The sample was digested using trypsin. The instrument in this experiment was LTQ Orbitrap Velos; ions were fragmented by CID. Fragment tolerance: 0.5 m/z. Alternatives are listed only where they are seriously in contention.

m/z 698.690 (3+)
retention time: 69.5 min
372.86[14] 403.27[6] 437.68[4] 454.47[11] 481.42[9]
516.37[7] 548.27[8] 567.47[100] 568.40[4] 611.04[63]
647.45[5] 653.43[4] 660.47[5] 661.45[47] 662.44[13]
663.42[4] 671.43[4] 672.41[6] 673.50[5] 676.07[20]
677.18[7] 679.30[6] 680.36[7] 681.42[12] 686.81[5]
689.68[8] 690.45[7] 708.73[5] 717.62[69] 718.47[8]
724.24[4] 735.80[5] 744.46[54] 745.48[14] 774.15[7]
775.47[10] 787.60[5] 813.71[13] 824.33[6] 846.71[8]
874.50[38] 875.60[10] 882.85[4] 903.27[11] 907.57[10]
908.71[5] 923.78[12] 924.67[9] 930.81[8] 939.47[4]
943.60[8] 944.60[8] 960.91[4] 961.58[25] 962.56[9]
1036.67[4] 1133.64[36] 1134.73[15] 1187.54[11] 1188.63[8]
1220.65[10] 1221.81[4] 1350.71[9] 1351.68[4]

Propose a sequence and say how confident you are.
YALEAINVSPEYPMLIDR (confident)

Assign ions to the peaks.
567.47 y_9++; 717.62 y_12++; 611.04 y_10++; 744.46 y_6; 661.45 b_6; 874.50 b_8; 1133.64 y_9; 961.58 b_9; 676.07 b_12++; 1134.73 y_9 isotope; 745.48 y_6 isotope; 372.86 y_6++; 662.44 b_6 isotope; 903.27 b_16++; 454.47 y_7++; 1187.54 b_11; 907.57 y_7; 775.47 b_7; 875.60 b_8 isotope; 1220.65 y_10; 481.42 b_9++; 962.56 b_9 isotope; 1350.71 b_12; 846.71 b_15++; 548.27 b_5; 943.60 b_9-H2O; 1188.63 b_11 isotope; 516.37 y_4; 774.15 y_13++; 403.27 y_3; 647.45 y_5; 908.71 y_7 isotope; 660.47 y_11++; 1221.81 y_10 isotope; 1351.68 b_12 isotope; 1036.67 y_8

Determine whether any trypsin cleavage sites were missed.
Zero missed sites.

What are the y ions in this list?
y3, y4, y5, y6, y7, y8, y9, y10, y11, y12 and y13.

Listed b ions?
b5, b6, b7, b8, b9, b11, b12, b15 and b16.